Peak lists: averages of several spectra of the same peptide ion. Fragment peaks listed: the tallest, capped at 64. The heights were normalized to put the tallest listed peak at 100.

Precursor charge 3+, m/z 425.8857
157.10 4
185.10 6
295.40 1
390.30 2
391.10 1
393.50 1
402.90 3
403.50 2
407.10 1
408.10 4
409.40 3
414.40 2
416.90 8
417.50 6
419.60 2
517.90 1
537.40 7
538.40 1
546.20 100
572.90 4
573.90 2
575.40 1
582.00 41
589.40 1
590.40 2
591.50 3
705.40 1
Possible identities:
1) LAGTEVDEDAKK | 99%
Mods: none
Calculated mass: 1274.6354 Da
Matched intensity: 81%
Source protein: C-1-tetrahydrofolate synthase, cytoplasmic (SPBC839.16, Q8WZJ7)
Peak annotations:
157.10 4 a2
185.10 6 b2
295.40 1 unknown
390.30 2 unknown
391.10 1 unknown
393.50 1 unknown
402.90 3 y7(2+)
403.50 2 unknown
407.10 1 unknown
408.10 4 b8(2+)
409.40 3 unknown
414.40 2 unknown
416.90 8 unknown
417.50 6 unknown
419.60 2 unknown
517.90 1 unknown
537.40 7 y10-H2O(2+)
538.40 1 unknown
546.20 100 y10(2+)
572.90 4 y11-H2O(2+)
573.90 2 unknown
575.40 1 unknown
582.00 41 y11(2+)
589.40 1 unknown
590.40 2 unknown
591.50 3 unknown
705.40 1 y6

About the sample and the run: The biological material was derived from Schizosaccharomyces pombe. Precursors were fragmented using CID. Fragment tolerance: 0.5 m/z.